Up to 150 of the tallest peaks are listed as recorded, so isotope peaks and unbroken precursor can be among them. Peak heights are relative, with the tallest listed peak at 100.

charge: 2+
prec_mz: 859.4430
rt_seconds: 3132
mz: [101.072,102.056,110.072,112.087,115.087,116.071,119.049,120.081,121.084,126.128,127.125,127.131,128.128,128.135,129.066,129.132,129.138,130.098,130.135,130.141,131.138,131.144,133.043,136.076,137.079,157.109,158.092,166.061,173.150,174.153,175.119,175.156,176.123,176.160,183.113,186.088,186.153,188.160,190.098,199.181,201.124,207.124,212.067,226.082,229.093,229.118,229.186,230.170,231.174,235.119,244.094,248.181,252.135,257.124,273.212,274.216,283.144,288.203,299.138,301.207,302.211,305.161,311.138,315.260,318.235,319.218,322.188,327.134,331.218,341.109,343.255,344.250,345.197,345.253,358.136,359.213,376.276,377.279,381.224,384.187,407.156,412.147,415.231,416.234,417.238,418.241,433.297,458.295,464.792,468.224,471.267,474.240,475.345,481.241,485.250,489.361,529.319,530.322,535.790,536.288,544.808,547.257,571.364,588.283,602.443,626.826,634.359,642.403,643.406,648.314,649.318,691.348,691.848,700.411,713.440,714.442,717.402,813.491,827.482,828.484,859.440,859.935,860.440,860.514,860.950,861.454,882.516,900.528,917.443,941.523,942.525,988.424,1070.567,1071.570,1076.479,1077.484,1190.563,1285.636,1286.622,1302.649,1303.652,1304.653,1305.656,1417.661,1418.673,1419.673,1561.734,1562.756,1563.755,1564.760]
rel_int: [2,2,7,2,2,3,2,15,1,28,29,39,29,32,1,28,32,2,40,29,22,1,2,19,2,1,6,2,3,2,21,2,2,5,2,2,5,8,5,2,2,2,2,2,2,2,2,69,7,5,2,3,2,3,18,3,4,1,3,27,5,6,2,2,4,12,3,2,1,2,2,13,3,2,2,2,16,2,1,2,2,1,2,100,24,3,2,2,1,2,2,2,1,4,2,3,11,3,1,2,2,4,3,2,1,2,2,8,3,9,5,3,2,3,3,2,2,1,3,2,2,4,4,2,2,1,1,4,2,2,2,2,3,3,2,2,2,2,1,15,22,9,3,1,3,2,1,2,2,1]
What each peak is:
y1: 175.12
y2: 322.19
y3: 485.25
y4: 648.31
y8: 1076.48
y10: 1302.65
b1: 301.21
b2: 416.23
b3: 529.32
b4: 642.40
b5: 713.44
b6: 827.48
b7: 941.52
b8: 1070.57
y1-H2O: 157.11
y1-NH3: 158.09
y2-NH3: 305.16
y3-NH3: 468.22
y7-NH3: 988.42
a1: 273.21
precursor++: 859.44
int. AN: 186.09
int. N[Deamidated]L-CO: 201.12
int. NE-H2O: 226.08
int. NN: 229.09
int. N[Deamidated]L: 229.12
int. NE: 244.09
int. YF-CO: 283.14
int. YY-CO: 299.14
int. YF: 311.14
int. YY: 327.13
int. NNE: 358.14
int. NEY: 407.16
imm(E): 102.06
imm(R-NH3): 112.09
imm(F): 120.08
imm(Y): 136.08
cleaved tag: 230.17
reporter: 126.13
reporter: 127.13
reporter: 127.13
reporter: 128.13
reporter: 128.14
reporter: 129.13
reporter: 129.14
reporter: 130.14
reporter: 130.14
reporter: 131.14
reporter: 131.14
imm(F) isotope: 121.08
imm(Y) isotope: 137.08
y1 isotope: 176.12
cleaved tag isotope: 231.17
a1 isotope: 274.22
b1 isotope: 302.21
b2 isotope: 417.24
b2 2nd isotope: 418.24
b3 isotope: 530.32
b4 isotope: 643.41
y4 isotope: 649.32
b5 isotope: 714.44
b6 isotope: 828.48
precursor++ isotope: 859.94
precursor++ 2nd isotope: 860.44
b7 isotope: 942.53
b8 isotope: 1071.57
y8 isotope: 1077.48
y10 isotope: 1303.65
y10 2nd isotope: 1304.65
y10 3rd isotope: 1305.66
Rank 1: [TMT6plex]-AN[Deamidated]LLANNEYYFR
ID confidence: high
Modifications: a TMT 6/10/11-plex tag on the N-terminus and deamidation on N2
Cleavages seen: 11 of 11
Source protein: Titin (Ttn, A2ASS6)
Protein positions: 19851-19862
Protein's organism: Mus musculus
Precursor neutral mass: 1716.871 Da
Residues whose order the peaks leave open: none

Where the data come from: The sample was taken from Mus musculus. The sample: strain: C57BL/6 background; material: tibialis anterior muscle; health: mixed: healthy and Duchenne muscular dystrophy models; time: 80 weeks of age; multiplexed genotypes: wild type, mdx, mdx52 (3 mice each); fraction: IEF fraction 24. Proteins were subjected to digestion with trypsin. The instrument was Q Exactive, and the fragmentation method was HCD.